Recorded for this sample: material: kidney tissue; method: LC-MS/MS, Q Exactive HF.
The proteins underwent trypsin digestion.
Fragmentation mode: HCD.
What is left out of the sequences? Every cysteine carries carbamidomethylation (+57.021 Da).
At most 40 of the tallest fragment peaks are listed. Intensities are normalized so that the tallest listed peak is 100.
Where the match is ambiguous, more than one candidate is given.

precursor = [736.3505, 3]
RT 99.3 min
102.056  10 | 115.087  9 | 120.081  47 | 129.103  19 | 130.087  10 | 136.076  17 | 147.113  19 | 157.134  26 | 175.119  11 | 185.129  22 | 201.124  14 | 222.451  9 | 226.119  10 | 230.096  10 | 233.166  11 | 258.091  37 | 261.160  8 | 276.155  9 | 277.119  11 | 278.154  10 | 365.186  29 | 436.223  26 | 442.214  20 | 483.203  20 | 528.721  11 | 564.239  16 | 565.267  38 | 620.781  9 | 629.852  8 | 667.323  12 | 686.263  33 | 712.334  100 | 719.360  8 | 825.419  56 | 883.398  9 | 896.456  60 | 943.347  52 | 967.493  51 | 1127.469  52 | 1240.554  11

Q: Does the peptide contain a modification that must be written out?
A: No.

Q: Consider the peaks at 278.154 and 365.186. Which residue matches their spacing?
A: The spacing of 87.032 matches serine (S), whose residue mass is 87.032.

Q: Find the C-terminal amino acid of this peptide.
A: The residue is lysine (K).

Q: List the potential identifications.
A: LAPCPQSEEDLAALFEASMK (0.99)

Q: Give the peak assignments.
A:
imm E: 102.056
imm F: 120.081
y1-18: 129.103
y1-17: 130.087
y1: 147.113
a2: 157.134
b2: 185.129
int PQ: 226.119
int PC-28: 230.096
int LF-28: 233.166
int PC: 258.091
int LF: 261.160
int FE: 277.119
y2: 278.154
y3: 365.186
y4: 436.223
b4: 442.214
int PCPQ: 483.203
y5: 565.267
b6: 667.323
int PQSEED: 686.263
y6: 712.334
y7: 825.419
b8: 883.398
y8: 896.456
y9: 967.493
b10: 1127.469
b11: 1240.554

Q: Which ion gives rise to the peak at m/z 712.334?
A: m/z: 712.334 | Ion: y6 | Description: the last 6 residues (FEASMK), charge 1+

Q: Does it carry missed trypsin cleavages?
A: None were missed.